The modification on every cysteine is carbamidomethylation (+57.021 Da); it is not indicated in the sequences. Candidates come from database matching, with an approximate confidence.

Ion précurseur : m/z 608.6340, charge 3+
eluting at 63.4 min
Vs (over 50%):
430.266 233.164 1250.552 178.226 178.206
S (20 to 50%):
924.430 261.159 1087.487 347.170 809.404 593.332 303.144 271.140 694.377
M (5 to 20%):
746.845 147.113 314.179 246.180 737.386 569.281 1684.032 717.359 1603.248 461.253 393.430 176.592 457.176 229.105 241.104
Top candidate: LFAK[GG]YYDDTYPSVK [99%]
Calculated mass: 1822.8778 Da
Explained intensity: 63%
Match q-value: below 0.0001
Protein: Coatomer subunit zeta-1 (COPZ1, P61923)
Position in protein: 26-39
Organism: Homo sapiens
Observed mass: 1822.880 Da
Residues whose order the peaks leave open: L1-F2, P11-S12
Ion assignments:
| m/z | ion |
|---|---|
| 147.113 | y1 |
| 246.180 | y2 |
| 430.266 | y4 |
| 593.332 | y5 |
| 694.377 | y6 |
| 809.404 | y7 |
| 924.430 | y8 |
| 1087.487 | y9 |
| 1250.552 | y10 |
| 746.845 | y11++ |
| 261.159 | b2 |
| 737.386 | b5 |
| 233.164 | a2 |
| 461.253 | internal-FAK[GG] |

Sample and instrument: Taxon: Homo sapiens. Sample conditions: strain: HEK293T; material: cells; genotype: mysterin RING finger mutant (H4014N) overexpression; extract: K-ε-GG ubiquitin remnant peptide enrichment. enzyme=trypsin. Spectra were recorded on Orbitrap Fusion Lumos using HCD fragmentation.